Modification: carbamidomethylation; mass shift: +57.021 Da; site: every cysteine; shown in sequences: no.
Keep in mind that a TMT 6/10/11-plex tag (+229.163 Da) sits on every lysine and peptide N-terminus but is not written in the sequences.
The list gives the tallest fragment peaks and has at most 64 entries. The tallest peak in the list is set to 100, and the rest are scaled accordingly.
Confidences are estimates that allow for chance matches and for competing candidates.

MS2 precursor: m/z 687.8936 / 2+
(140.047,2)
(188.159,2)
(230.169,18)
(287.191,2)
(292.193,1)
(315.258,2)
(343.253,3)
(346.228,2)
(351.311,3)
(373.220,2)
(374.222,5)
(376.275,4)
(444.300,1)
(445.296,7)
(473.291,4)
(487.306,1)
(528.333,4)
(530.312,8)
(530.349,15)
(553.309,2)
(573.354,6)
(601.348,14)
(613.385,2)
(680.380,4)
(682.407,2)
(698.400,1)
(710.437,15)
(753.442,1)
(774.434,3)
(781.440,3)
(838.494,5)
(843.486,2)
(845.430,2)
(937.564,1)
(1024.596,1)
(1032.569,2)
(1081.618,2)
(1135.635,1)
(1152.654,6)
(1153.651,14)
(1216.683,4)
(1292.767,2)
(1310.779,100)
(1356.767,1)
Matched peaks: [(376.275, "y1"), (530.349, "y3"), (774.434, "y5"), (287.191, "b1"), (374.222, "b2"), (473.291, "b3"), (530.312, "b4"), (601.348, "b5"), (698.400, "b6"), (845.430, "b7"), (613.385, "y4-CH4SO"), (710.437, "y5-CH4SO"), (838.494, "y7-CH4SO"), (937.564, "y8-CH4SO"), (1024.596, "y9-CH4SO"), (781.440, "b7-CH4SO"), (346.228, "a2"), (445.296, "a3"), (573.354, "a5"), (230.169, "tag ion")]
Shortlist:
  GSVGAPM(+15.99)PGK | 0.99
Chemical formula: C54[13C]8H105N13[15N]2O17S
Theoretical neutral mass: 1373.7743 Da
Backbone bonds with an ion: 8 of 9
Measured neutral mass: 1373.773 Da
Order not shown by the fragments: P8-G9

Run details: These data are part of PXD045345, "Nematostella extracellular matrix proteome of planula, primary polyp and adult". The origin of the sample is Nematostella vectensis. The sample: material: decellularized mesoglea (extracellular matrix). Peptides were produced with trypsin as the protease. Instrument used: Q Exactive.